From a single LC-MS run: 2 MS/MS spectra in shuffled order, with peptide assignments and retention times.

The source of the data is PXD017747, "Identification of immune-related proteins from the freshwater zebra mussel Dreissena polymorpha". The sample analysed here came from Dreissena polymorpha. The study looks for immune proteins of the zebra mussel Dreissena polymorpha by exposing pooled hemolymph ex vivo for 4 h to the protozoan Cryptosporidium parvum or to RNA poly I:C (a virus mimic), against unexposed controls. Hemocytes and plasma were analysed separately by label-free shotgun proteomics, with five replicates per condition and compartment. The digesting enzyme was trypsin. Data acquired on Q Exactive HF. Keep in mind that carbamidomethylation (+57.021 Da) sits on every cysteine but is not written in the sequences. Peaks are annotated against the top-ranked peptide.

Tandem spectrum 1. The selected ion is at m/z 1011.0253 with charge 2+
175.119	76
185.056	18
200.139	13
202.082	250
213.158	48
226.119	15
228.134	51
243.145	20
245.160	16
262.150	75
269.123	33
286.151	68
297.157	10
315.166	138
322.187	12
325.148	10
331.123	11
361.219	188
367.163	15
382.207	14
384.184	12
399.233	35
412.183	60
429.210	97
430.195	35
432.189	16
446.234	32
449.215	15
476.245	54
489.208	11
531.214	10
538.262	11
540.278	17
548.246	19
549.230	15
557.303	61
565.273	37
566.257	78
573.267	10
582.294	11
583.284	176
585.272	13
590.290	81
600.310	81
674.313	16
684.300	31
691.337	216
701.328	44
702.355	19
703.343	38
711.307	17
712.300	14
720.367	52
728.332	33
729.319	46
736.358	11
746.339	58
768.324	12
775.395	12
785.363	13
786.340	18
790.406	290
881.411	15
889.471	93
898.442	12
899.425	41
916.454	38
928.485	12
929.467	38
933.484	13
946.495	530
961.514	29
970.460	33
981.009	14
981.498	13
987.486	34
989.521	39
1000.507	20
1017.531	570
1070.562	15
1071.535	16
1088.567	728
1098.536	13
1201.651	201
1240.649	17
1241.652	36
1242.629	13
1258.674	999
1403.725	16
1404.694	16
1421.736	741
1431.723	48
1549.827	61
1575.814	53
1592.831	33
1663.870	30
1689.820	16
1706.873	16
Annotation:
  175.12 y1
  262.15 y2
  361.22 y3
  476.25 y4
  590.29 y5
  691.34 y6
  790.41 y7
  889.47 y8
  946.50 y9
  1017.53 y10
  1088.57 y11
  1201.65 y12
  1258.67 y13
  1421.74 y14
  1592.83 y15
  1706.87 y16
  202.08 b2
  315.17 b3
  429.21 b4
  600.31 b5
  933.48 b8
  573.27 y5-NH3
  674.31 y6-NH3
  928.49 y9-H2O
  929.47 y9-NH3
  1000.51 y10-NH3
  1070.56 y11-H2O
  1071.54 y11-NH3
  1241.65 y13-NH3
  1403.73 y14-H2O
  1575.81 y15-NH3
  185.06 b2-NH3
  297.16 b3-H2O
  412.18 b4-NH3
  582.29 b5-H2O
  583.28 b5-NH3
  746.34 b6-NH3
  916.45 b8-NH3
  987.49 b9-NH3
  200.14 internal-NL-CO
  228.13 internal-NL
  286.15 internal-NK[Carbamyl]
  331.12 internal-TND
  399.23 internal-LNK[Carbamyl]
  430.20 internal-VTND
  449.22 internal-NK[Carbamyl]Y
Best candidate: SNLNK[Carbamyl]YGLAAGVVTNDVSR [90%]
RT: 67.0 min

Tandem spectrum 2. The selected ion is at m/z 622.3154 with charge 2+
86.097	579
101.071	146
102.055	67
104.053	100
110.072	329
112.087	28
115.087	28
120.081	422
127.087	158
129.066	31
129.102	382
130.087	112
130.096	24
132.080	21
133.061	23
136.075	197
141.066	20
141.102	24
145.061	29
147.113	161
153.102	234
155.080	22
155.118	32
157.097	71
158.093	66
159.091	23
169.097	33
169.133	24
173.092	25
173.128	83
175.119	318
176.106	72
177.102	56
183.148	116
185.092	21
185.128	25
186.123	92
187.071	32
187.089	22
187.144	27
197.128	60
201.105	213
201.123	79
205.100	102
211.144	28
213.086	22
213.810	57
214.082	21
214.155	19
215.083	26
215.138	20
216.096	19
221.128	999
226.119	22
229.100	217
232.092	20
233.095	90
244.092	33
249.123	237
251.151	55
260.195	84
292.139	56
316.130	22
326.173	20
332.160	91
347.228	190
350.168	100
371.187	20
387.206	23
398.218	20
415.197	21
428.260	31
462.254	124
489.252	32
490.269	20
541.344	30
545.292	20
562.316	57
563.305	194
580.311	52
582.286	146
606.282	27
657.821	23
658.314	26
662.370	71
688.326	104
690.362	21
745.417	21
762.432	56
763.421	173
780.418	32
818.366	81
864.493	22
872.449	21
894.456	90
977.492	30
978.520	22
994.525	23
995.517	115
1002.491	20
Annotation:
  147.11 y1
  260.20 y2
  347.23 y3
  462.25 y4
  563.31 y5
  662.37 y6
  763.42 y7
  894.46 y8
  995.52 y9
  249.12 b2
  350.17 b3
  129.10 y1-H2O
  130.09 y1-NH3
  545.29 y5-H2O
  745.42 y7-H2O
  977.49 y9-H2O
  489.25 y9-H2O^2
  332.16 b3-H2O
  221.13 a2
  173.13 internal-TV-CO
  201.12 internal-TV
  205.10 internal-TM-CO
  215.08 internal-TM-H2O
  233.10 internal-TM
  86.10 immonium L/I
  104.05 immonium M
  120.08 immonium F
Best candidate: TFTMTVTN[Deamidated]SLK [99%]
RT: 56.2 min